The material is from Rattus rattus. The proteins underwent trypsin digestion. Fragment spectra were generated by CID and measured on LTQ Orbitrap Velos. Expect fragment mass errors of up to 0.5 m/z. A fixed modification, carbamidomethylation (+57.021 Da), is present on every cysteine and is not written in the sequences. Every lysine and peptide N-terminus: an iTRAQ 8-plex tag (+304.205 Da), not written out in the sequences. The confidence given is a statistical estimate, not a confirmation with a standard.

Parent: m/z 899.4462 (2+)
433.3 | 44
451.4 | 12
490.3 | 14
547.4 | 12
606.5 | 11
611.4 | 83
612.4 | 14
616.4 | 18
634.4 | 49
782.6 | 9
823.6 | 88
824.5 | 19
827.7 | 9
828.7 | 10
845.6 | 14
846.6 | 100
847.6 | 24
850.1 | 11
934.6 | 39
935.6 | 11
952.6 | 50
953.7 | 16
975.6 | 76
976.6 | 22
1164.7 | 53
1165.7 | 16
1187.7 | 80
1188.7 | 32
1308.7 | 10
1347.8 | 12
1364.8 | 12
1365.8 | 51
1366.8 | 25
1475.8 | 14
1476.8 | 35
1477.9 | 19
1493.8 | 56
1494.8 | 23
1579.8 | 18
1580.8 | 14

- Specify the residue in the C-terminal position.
  Residue: lysine (K).

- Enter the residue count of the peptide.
  A total of 11 residues.

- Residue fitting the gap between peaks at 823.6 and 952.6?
  Peak-to-peak difference 129.0; matches glutamate (E), residue mass 129.0.

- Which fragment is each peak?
  y1 451.4
y2 611.4
y4 823.6
y5 952.6
y7 1164.7
y9 1308.7
y10 1365.8
b1 433.3
b2 490.3
b3 547.4
b4 634.4
b6 846.6
b7 975.6
b9 1187.7
b10 1347.8
b4-H2O 616.4
b6-H2O 828.7
a4 606.5
y2+i 612.4
y4+i 824.5
b6+i 847.6
y5+i 953.7
b7+i 976.6
y7+i 1165.7
b9+i 1188.7
y10+i 1366.8

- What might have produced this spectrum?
  QGGSPDEPDCK, confident